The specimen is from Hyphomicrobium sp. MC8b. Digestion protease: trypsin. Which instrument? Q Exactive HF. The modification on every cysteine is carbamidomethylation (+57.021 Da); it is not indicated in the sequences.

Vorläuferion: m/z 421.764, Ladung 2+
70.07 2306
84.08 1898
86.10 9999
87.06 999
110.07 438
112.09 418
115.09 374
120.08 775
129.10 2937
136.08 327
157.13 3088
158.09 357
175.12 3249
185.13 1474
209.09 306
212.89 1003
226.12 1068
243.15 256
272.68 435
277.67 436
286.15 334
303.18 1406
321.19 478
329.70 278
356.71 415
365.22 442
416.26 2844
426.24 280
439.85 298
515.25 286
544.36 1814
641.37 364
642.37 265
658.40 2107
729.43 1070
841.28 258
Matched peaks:
175.12 → y1 +R
303.18 → y2 +Q
416.26 → y3 +L
544.36 → y4 +K
272.68 → y4^2+
658.40 → y5 +N
329.70 → y5^2+
729.43 → y6 +A
365.22 → y6^2+
185.13 → b2 +LA
158.09 → y1-NH3
286.15 → y2-NH3
641.37 → y5-NH3
321.19 → y5-NH3^2+
356.71 → y6-NH3^2+
157.13 → a2
243.15 → NK internal
84.08 → imm(K-NH3)
86.10 → imm(L/I)
87.06 → imm(N)
112.09 → imm(R-NH3)
Best candidate: LANKLQR
Confidence in the match: confident, 99%
Elemental formula: C36H67N13O10 | Theoretical neutral mass: 841.5134 Da | Matched intensity: 75% | Cleavages seen: 6 of 6 | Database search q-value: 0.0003 | Order taken from the database: none